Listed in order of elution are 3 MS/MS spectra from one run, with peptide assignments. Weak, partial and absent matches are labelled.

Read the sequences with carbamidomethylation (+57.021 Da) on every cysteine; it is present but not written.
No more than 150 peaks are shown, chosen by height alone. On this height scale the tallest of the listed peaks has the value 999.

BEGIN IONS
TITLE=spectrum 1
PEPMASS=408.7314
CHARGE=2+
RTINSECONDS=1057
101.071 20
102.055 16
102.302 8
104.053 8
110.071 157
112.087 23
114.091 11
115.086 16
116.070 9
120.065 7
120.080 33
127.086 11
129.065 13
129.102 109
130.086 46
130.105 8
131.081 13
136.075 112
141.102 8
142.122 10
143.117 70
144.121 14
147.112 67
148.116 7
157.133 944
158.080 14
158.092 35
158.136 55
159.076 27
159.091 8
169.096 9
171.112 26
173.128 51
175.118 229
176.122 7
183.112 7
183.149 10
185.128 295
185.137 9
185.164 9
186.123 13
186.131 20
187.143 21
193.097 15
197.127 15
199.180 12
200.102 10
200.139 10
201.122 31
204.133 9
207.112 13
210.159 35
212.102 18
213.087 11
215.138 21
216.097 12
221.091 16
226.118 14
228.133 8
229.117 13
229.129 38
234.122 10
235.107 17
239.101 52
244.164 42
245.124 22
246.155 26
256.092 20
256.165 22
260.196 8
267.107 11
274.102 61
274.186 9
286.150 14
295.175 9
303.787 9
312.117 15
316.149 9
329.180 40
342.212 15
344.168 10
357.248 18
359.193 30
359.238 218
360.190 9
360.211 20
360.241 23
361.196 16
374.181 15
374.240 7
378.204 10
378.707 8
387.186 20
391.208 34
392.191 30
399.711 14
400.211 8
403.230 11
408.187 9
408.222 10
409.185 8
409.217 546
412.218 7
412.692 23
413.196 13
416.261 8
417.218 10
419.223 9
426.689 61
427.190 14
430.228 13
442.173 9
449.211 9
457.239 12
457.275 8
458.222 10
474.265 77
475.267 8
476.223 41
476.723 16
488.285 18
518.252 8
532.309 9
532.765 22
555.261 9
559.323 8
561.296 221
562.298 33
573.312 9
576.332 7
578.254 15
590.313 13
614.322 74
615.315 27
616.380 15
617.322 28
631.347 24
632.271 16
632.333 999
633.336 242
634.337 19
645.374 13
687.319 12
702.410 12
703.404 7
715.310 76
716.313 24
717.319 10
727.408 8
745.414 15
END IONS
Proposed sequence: AIASDIAR (prob. 99%)
Formula: C34H61N11O12; Cleavages seen: 7 of 7; Cleavage: one end was not made by the enzyme; Residues the ladder does not order: none
Assigned peaks: 175.118 y1, 246.155 y2, 359.238 y3, 474.265 y4, 561.296 y5, 632.333 y6, 745.414 y7, 185.128 b2, 256.165 b3, 458.222 b5, 158.092 y1-NH3, 229.129 y2-NH3, 342.212 y3-NH3, 457.239 y4-NH3, 614.322 y6-H2O, 727.408 y7-H2O, 157.133 a2, 430.228 a5, 131.081 int. AS-CO, 159.076 int. AS, 201.122 int. DI-CO, 229.117 int. DI, 256.092 int. ASD-H2O, 274.102 int. ASD, 316.149 int. SDI, 387.186 int. IASD, 112.087 R-NH3 immonium, 158.136 a2 isotope, 176.122 y1 isotope, 360.241 y3 isotope, 475.267 y4 isotope, 562.298 y5 isotope, 633.336 y6 isotope, 634.337 y6 2nd isotope

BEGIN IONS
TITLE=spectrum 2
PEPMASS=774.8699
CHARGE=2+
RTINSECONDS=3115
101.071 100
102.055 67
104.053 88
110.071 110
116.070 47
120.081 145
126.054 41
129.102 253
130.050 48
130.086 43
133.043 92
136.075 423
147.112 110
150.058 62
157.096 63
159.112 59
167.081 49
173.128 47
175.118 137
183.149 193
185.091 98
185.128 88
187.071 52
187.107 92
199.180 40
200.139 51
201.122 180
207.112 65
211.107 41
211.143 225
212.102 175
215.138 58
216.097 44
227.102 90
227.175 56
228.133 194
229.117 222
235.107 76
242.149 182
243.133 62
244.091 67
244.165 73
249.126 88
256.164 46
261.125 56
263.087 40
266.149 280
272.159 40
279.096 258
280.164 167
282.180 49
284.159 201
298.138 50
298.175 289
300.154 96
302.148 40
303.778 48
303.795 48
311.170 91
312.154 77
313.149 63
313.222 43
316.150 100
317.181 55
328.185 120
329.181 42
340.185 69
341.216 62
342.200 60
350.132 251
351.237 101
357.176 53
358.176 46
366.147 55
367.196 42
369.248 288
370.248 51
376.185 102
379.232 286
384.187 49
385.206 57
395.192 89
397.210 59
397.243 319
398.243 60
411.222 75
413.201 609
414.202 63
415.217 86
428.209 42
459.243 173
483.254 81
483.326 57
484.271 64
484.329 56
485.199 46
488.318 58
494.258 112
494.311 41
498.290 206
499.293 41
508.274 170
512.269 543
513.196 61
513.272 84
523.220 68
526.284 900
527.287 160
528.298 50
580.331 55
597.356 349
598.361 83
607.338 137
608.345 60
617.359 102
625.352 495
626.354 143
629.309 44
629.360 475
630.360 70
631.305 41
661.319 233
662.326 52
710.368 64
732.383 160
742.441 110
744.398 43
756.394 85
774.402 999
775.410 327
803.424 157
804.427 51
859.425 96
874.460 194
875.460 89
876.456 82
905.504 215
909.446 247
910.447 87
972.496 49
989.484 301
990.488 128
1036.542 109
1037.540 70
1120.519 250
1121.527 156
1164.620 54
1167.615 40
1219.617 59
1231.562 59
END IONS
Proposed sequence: YDAYMYIPNTAVK (prob. 90%)
Formula: C72H105N15O21S; Cleavages seen: 7 of 12; Cleavage: one end was not made by the enzyme; Residues the ladder does not order: Y1-D2, P8-V12
Assigned peaks: 147.112 y1, 629.360 y6, 742.441 y7, 905.504 y8, 1036.542 y9, 279.096 b2, 350.132 b3, 513.196 b4, 129.102 y1-H2O, 130.086 y1-NH3, 485.199 a4, 104.053 M immonium, 136.075 Y immonium, 630.360 y6 isotope, 1037.540 y9 isotope

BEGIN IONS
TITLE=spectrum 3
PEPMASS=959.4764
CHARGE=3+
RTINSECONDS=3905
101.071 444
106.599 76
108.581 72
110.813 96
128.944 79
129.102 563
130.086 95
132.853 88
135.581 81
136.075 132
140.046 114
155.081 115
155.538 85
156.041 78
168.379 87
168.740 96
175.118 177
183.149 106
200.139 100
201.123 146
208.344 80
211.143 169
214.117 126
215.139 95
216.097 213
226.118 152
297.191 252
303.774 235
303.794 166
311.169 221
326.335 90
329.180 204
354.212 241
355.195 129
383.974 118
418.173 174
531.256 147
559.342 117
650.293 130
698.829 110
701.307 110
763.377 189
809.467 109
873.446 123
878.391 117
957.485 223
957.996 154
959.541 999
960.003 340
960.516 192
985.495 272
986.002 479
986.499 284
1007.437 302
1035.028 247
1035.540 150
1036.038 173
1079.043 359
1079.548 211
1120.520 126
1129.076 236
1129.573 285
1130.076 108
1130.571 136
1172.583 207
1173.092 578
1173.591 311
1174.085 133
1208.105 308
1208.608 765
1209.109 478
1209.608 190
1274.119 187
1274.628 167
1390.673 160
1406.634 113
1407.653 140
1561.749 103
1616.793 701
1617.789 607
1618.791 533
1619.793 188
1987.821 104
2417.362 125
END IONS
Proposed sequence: ISQMASTSVGPAKPLGQTIEDIMETNR isolated at M+2 (prob. 75%); or ISQMASTSVGPAKPLGQ(deam)TIEDIMETNR isolated at M+1 (prob. 15%)
Either deamidation, or the instrument picked a heavier isotope.
Assigned peaks for the leading candidate: 175.118 y1, 650.293 y5, 763.377 y6, 878.391 y7, 1007.437 y8, 1120.520 y9, 1406.634 y12, 1616.793 y14, 985.495 y18++, 1035.028 y19++, 1129.076 y21++, 1172.583 y22++, 1208.105 y23++, 201.123 b2, 329.180 b3, 531.256 b5, 311.169 b3-H2O, 226.118 int. GPA, 297.191 int. PAK, 354.212 int. GPAK, 418.173 int. SQMA, 101.071 Q immonium, 986.002 y18++ isotope, 986.499 y18++ 2nd isotope, 1129.573 y21++ isotope, 1130.076 y21++ 2nd isotope, 1130.571 y21++ 3rd isotope, 1173.092 y22++ isotope, 1173.591 y22++ 2nd isotope, 1174.085 y22++ 3rd isotope, 1208.608 y23++ isotope, 1209.109 y23++ 2nd isotope, 1209.608 y23++ 3rd isotope, 1617.789 y14 isotope, 1618.791 y14 2nd isotope, 1619.793 y14 3rd isotope

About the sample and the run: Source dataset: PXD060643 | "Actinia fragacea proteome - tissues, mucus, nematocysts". The material is from Actinia fragacea. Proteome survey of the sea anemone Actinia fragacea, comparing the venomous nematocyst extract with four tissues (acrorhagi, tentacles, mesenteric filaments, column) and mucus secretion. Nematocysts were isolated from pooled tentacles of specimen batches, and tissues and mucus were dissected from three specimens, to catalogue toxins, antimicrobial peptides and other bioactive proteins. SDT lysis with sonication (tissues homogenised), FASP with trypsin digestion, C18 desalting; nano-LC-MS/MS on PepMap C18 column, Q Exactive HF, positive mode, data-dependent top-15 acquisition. The proteins underwent trypsin digestion. The measurements used Q Exactive HF as the mass spectrometer and HCD for fragmentation.